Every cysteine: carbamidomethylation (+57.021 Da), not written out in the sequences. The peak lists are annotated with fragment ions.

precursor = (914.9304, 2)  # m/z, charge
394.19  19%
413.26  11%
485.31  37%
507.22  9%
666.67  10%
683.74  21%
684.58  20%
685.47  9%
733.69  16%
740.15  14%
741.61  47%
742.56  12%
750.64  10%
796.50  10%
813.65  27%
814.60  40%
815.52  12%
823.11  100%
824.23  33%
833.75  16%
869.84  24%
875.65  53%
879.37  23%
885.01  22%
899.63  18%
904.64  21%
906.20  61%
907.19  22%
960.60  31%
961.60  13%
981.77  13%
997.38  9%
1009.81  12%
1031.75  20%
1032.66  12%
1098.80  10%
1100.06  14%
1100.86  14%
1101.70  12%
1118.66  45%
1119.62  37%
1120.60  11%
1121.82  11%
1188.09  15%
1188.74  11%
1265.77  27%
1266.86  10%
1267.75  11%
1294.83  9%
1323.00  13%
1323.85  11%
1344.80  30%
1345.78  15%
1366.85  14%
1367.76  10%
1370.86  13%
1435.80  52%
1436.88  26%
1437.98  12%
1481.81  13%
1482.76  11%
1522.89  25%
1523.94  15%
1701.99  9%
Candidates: not identified
Precursor neutral mass: 1827.846 Da

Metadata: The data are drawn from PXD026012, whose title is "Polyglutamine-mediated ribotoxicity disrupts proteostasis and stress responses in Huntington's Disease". Organisms in this study: Homo sapiens and Mus musculus. The study asks how polyglutamine-expanded huntingtin disrupts translation, leading to ribosome pausing, collisions and eIF5A depletion in Huntington's disease models. Proteomics was done on isolated polysomes, including RNase-digested polysomes, and on detergent-resistant aggregate fractions from HD mouse brain and cultured cells. Conditions of this sample: method: CID, ion trap MS/MS peak list (MaxQuant). Enzyme used for proteolysis: trypsin. Fragment tolerance: 0.5 m/z.